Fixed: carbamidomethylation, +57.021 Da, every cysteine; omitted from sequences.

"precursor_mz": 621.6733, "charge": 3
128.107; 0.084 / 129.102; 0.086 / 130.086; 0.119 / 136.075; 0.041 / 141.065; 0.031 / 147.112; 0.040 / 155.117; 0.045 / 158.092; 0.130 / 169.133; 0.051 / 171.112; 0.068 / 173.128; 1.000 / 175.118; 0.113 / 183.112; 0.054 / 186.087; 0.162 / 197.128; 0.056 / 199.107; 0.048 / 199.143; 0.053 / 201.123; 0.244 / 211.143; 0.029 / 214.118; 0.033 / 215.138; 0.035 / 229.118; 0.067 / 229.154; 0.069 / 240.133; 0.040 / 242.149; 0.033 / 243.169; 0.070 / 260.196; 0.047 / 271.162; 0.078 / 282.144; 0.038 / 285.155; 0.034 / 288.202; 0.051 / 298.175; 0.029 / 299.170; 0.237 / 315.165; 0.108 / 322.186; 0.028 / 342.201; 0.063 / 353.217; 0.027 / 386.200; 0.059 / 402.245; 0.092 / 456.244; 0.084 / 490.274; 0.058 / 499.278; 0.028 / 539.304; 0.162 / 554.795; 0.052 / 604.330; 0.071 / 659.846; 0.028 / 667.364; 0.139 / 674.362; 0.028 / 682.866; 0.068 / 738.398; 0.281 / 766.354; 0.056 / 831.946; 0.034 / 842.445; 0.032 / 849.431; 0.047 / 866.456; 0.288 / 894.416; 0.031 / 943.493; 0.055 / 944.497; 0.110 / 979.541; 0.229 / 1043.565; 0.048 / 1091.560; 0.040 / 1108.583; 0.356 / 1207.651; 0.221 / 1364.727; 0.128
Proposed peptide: TVNALE(me)IELQAQHNLR (confidence 85%); other (confidence 15%)
Elemental formula: C80H135N25O26
Error: -1.6 ppm
Bond coverage: 13 of 15
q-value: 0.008
Observed mass: 1861.998 Da
Assignments: 175.118 -> y1, 288.202 -> y2, 402.245 -> y3, 539.304 -> y4, 667.364 -> y5, 738.398 -> y6, 866.456 -> y7, 979.541 -> y8, 490.274 -> y8++, 1108.583 -> y9, 554.795 -> y9++, 1364.727 -> y11, 682.866 -> y11++, 831.946 -> y14++, 201.123 -> b2, 315.165 -> b3, 386.200 -> b4, 158.092 -> y1-NH3, 849.431 -> y7-NH3, 1091.560 -> y9-NH3, 183.112 -> b2-H2O, 173.128 -> a2, 186.087 -> NA internal, 214.118 -> VN internal, 242.149 -> LQ internal, 285.155 -> VNA internal, 299.170 -> NAL internal, 499.278 -> LE(me)IE internal

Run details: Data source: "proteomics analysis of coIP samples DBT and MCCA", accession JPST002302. The sample was prepared from Mus musculus. Recorded for this sample: genotype: wild type; treatment: anti-MCCA antibody pull-down. The digest was prepared with trypsin. Instrument = Q Exactive; fragmentation = HCD.